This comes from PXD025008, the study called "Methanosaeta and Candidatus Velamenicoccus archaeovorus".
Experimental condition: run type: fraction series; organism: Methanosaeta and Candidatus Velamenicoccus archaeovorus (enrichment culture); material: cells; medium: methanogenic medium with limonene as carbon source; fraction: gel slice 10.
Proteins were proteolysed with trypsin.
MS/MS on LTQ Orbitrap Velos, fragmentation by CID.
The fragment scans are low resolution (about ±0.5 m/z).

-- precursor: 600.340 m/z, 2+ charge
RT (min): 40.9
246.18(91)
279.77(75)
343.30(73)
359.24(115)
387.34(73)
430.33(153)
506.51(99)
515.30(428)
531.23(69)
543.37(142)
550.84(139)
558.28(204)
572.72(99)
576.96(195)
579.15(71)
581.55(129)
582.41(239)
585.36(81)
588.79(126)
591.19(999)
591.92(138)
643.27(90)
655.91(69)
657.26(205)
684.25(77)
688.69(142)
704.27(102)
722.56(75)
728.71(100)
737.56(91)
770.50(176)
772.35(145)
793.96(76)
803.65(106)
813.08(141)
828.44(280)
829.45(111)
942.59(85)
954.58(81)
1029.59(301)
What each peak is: 246.18 = y2 +AR | 359.24 = y3 +I | 942.59 = y9 | 1029.59 = y10 +S | 515.30 = y10^2+ | 550.84 = y11^2+ +A | 954.58 = b10 | 430.33 = y4 or b5 | 543.37 = y5 or b6 | 657.26 = b7 or y6 | 770.50 = y7 or b8 | 591.19 = precursor-18^2+
Hits:
* VASGDLNLAIAR | 0.99
PTMs: none
Molecular formula: C51H90N16O17
Calculated mass: 1198.6670 Da
Bonds covered: 5 of 11